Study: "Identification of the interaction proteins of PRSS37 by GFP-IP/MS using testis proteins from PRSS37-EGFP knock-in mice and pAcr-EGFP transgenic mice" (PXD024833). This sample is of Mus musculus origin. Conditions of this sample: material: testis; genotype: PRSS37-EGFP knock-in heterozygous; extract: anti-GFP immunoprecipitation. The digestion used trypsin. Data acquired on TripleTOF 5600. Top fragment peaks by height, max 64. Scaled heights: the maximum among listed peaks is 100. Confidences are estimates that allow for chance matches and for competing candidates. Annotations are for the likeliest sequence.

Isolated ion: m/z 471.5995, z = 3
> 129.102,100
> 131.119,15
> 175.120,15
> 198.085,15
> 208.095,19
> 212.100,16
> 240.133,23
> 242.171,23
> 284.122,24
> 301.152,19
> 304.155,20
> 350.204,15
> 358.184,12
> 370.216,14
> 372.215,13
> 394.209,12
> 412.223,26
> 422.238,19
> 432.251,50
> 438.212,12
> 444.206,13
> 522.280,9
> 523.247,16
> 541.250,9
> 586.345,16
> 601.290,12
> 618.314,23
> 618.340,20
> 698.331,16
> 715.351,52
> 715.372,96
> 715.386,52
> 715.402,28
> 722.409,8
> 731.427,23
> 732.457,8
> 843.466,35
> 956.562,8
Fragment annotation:
| m/z | ion |
|---|---|
| 715.372 | y6 |
| 432.251 | y3 |
| 843.466 | y7 |
| 284.122 | internal PGE |
| 618.314 | y5 |
| 304.155 | y2 |
| 301.152 | y5-NH3(2+) |
| 422.238 | y7(2+) |
| 175.120 | y1 |
| 444.206 | internal GEKE |
| 358.184 | y6(2+) |
| 601.290 | y5-NH3 |
| 956.562 | y8 |
Ranked matches:
  LQQSLKPGEKER (very high, 99%)
Modifications: none
Calculated mass: 1411.7783 Da
Precursor mass error: -1.2 ppm
Bonds covered: 7 of 11
Source protein: TRAF3-interacting protein 1 (Traf3ip1, Q149C2)
Position in protein: 487-498
Order taken from the database: L1-S4, G8-E9